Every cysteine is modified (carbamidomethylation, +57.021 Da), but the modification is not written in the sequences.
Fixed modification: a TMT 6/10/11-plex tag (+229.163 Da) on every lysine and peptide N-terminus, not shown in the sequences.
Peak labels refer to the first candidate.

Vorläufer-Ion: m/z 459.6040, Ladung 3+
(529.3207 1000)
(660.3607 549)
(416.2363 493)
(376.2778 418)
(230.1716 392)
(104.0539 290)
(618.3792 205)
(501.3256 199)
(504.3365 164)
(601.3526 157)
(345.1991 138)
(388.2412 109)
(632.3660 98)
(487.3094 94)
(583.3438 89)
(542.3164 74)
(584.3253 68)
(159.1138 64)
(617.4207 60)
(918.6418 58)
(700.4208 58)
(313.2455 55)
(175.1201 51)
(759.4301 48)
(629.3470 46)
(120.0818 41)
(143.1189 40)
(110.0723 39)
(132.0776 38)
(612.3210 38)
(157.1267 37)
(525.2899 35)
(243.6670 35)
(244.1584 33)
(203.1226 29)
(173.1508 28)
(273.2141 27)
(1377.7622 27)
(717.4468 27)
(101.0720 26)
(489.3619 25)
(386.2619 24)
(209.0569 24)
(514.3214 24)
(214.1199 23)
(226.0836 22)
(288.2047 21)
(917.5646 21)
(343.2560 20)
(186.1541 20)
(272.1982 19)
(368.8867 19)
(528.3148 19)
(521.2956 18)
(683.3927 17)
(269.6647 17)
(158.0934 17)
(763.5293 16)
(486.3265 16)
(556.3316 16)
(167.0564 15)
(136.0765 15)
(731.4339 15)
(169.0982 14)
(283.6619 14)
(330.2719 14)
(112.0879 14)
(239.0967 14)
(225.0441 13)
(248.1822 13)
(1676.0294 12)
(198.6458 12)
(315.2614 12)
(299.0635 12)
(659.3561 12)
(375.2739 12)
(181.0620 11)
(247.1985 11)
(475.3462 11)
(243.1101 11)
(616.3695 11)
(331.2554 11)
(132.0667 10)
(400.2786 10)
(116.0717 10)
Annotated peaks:
| m/z | ion |
|---|---|
| 376.2778 | y1 +K |
| 504.3365 | y2 +Q |
| 618.3792 | y3 +N |
| 717.4468 | y4 +V |
| 345.1991 | b1 +D |
| 416.2363 | b2 +A |
| 529.3207 | b3 +L |
| 660.3607 | b4 +M |
| 759.4301 | b5 +V |
| 486.3265 | y2-H2O |
| 487.3094 | y2-NH3 |
| 244.1584 | y2-NH3²⁺ |
| 601.3526 | y3-NH3 |
| 700.4208 | y4-NH3 |
| 388.2412 | a2 |
| 501.3256 | a3 |
| 632.3660 | a4 |
| 731.4339 | a5 |
| 214.1199 | int(VN) |
| 243.1101 | int(NQ) |
| 101.0720 | imm Q |
| 104.0539 | imm M |
| 230.1716 | tag ion |
Top hit: DALMVNQK (99%)
Molecular formula: C54[13C]8H107N13[15N]2O17S; Calculated mass: 1375.7899 Da; Precursor mass error: +0.2 ppm; Backbone bonds with an ion: 7 of 7; Protein match: Hypothetical lipoprotein (H16_B2304, Q0JYT8); Observed mass: 1375.790 Da; Stretches of unproven order: none

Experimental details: Organism(s): Cupriavidus necator H16. Sample details: strain: H16; material: cells. Cleaved with trypsin. Instrument = Q Exactive. Multiply charged fragments may be listed at their singly charged m/z, since the data were charge-deconvoluted.